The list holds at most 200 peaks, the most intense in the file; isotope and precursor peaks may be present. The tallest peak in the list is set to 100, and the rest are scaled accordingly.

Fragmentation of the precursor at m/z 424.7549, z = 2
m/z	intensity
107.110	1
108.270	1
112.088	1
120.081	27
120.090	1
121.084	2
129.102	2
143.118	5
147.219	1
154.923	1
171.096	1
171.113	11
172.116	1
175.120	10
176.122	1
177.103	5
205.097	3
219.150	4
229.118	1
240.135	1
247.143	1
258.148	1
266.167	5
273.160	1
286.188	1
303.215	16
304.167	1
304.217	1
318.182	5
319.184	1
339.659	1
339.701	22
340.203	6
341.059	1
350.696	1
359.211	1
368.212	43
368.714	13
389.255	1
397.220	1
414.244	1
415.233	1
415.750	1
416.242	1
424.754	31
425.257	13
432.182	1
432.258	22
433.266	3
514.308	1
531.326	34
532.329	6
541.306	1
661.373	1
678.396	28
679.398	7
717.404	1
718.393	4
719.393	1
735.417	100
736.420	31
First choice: IGFVEKR
Conf.: high
Mods: none
Molecular formula: C39H65N11O10
Mass error: +4.3 ppm
Bonds covered: 6 of 6
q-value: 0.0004
Observed mass: 847.495 Da
Residues whose order the peaks leave open: none
Interpreted peaks:
mz,ion
112.088,R-NH3 immonium
120.081,F immonium
121.084,F immonium iso1
143.118,a2
171.113,b2
172.116,b2 iso1
175.120,y1
176.122,y1 iso1
177.103,int(GF-CO)
205.097,int(GF)
219.150,int(FV-CO)
229.118,int(VE)
247.143,int(FV)
266.167,y4 2+
286.188,y2-NH3
303.215,y2
304.167,int(GFV)
304.217,y2 iso1
318.182,b3
319.184,b3 iso1
339.701,y5 2+
340.203,y5 2+ iso1
359.211,y6-H2O 2+
368.212,y6 2+
368.714,y6 2+ iso1
414.244,y3-H2O
415.233,y3-NH3
415.750,p-H2O 2+
416.242,p-NH3 2+
424.754,p 2+
425.257,p 2+ iso1
432.258,y3
433.266,y3 iso1
531.326,y4
532.329,y4 iso1
661.373,y5-NH3
678.396,y5
679.398,y5 iso1
717.404,y6-H2O
718.393,y6-NH3
719.393,y6-NH3 iso1
735.417,y6
736.420,y6 iso1

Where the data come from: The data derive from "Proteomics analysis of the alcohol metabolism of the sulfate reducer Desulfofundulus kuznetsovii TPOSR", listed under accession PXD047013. The material is from Desulfofundulus sp. TPOSR. Proteolysis was carried out with trypsin. Instrument = Orbitrap Exploris 480; fragmentation = HCD.